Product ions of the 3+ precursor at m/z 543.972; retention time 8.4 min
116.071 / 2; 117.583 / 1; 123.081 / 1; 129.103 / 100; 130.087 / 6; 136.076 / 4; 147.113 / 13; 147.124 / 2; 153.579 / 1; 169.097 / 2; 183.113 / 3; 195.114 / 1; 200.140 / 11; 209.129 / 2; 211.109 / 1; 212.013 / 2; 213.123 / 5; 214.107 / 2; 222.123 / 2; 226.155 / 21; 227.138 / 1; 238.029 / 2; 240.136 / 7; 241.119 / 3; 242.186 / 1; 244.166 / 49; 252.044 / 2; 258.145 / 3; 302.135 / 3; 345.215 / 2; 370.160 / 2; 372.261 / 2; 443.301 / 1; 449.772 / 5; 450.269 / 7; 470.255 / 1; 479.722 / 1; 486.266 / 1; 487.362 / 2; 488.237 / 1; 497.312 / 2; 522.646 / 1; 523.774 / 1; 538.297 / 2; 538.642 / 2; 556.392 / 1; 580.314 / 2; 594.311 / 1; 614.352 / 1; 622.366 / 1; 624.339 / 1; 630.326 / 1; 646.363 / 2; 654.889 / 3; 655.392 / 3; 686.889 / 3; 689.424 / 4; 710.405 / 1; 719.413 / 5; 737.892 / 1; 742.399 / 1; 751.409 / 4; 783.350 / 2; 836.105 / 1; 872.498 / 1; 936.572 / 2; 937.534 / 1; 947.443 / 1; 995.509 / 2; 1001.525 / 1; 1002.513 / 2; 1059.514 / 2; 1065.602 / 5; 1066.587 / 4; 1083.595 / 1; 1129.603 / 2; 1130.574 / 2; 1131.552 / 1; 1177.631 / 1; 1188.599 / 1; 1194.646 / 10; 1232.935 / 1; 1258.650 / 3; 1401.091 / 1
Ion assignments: 129.103 (y1-H2O) | 130.087 (y1-NH3) | 147.113 (y1) | 226.155 (y2-H2O) | 227.138 (y2-NH3) | 240.136 (b2-H2O) | 241.119 (b2-NH3) | 244.166 (y2) | 258.145 (b2) | 370.160 (b3-NH3) | 372.261 (y3) | 443.301 (y4) | 479.722 (b8-NH3++) | 488.237 (b8++) | 538.297 (p-NH3+++) | 556.392 (y5) | 594.311 (b10++) | 622.366 (y11++) | 654.889 (y12-CH4SO++) | 655.392 (y12-CH4SO++ isotope) | 686.889 (y12++) | 719.413 (y13-CH4SO++) | 742.399 (b13++) | 751.409 (y13++) | 1194.646 (b11-CH4SO) | 1258.650 (b11)
Best hit: KEEVERGM[Oxidation]VLAKPK
Conf.: 0.99
Modified residues: oxidation on M8
Theoretical neutral mass: 1628.8920 Da
Share of listed intensity explained: 67%
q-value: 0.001
Protein's organism: Nitrospira moscoviensis
Order not fixed by the main ion series: V4-M8

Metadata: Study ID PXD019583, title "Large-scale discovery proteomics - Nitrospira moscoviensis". The specimen is from Nitrospira moscoviensis. Experimental condition: strain: M-1; genome: NZ_CP011801.1; material: cells; medium: NOB mineral salts medium with nitrite; setting: membrane bioreactor, steady state; extract: membrane protein fraction (DDM solubilised). The proteins were cleaved with trypsin. Data were collected on Q Exactive.